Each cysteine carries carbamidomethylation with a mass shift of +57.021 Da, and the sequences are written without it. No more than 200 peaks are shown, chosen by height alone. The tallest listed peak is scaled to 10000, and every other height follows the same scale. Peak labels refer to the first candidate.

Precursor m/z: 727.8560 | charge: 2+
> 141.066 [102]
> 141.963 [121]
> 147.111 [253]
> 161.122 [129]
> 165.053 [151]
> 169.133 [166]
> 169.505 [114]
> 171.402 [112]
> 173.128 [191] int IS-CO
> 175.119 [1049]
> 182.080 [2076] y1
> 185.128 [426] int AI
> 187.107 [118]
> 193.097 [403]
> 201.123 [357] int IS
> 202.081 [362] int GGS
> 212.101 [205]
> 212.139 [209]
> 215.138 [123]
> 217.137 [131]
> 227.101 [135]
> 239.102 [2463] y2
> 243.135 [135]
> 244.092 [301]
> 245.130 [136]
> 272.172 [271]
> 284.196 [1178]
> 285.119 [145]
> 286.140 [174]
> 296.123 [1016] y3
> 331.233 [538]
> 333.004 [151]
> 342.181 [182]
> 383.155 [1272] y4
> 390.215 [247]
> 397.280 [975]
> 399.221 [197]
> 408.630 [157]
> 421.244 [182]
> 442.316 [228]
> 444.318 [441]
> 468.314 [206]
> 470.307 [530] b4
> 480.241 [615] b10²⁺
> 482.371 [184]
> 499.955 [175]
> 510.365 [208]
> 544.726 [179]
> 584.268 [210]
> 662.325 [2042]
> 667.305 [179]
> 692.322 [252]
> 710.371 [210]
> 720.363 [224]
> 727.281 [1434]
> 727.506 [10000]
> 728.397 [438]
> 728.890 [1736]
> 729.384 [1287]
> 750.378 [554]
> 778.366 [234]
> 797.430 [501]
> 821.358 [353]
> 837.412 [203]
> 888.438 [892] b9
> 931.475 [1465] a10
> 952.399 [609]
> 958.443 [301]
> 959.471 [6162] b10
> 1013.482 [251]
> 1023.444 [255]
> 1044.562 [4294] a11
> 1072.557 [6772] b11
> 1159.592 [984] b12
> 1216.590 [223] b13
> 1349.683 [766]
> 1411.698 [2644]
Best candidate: RISIGGGSCAISGGY
Confidence: almost certain
Runners-up: nothing close
Modifications: only the fixed ones; Calculated monoisotopic mass: 1453.6984 Da; Precursor neutral mass: 1453.697 Da

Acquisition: Sampled organism(s): Homo sapiens. Enzyme used for proteolysis: trypsin. Acquisition was done on Q Exactive.